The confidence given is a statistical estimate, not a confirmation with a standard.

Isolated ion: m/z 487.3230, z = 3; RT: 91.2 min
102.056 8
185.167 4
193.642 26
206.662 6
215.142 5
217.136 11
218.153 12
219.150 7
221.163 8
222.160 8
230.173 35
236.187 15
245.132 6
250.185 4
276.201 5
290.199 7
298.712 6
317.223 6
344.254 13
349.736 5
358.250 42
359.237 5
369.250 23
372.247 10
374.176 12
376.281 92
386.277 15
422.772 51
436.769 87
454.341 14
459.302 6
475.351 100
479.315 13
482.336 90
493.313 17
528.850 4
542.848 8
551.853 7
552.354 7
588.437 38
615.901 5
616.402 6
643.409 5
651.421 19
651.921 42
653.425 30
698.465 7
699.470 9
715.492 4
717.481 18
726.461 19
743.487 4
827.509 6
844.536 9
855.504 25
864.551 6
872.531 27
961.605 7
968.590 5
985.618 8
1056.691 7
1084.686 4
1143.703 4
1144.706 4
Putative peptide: (+229.16)-RLPFEIVK(+229.16) - 99%
PTMs: a TMT 6/10/11-plex tag on the N-terminus and a TMT 6/10/11-plex tag on K8
Elemental formula: C64[13C]8H120N14[15N]2O15
Bond coverage: 7 of 7
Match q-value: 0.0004
Precursor neutral mass: 1458.947 Da
Annotated peaks: y2 475.351; y1 376.281; b2-NH3 482.336; b5++ 436.769; y3 588.437; intact tag 230.173; b5 872.531; b1++ 193.642; b5-NH3 855.504; b4-NH3 726.461; y4 717.481; b6++ 493.313; b1 386.277; PFE internal 374.176; PF-CO internal 217.136; b4++ 372.247; y4-H2O 699.470; a5 844.536; b6 985.618; immonium E 102.056; b7++ 542.848; a7 1056.691; b3-NH3++ 290.199; y6 961.605; PF internal 245.132; y5 864.551; b3++ 298.712; b6-NH3 968.590; b4 743.487; a4 715.492; b7 1084.686; b2++ 250.185

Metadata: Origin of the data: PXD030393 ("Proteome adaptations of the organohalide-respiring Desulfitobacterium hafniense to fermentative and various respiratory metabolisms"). Organism(s): Desulfitobacterium hafniense DCB-2. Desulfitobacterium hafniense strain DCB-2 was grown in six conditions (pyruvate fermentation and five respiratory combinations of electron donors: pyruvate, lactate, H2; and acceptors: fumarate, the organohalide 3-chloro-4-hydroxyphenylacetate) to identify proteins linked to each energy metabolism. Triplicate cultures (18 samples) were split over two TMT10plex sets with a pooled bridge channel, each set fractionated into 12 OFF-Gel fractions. Sample conditions: strain: DCB-2; material: cells; extract: OFF-Gel peptide fraction; fraction: 12. The protease here was trypsin. Precursors were fragmented using HCD; instrument: Orbitrap Fusion Lumos.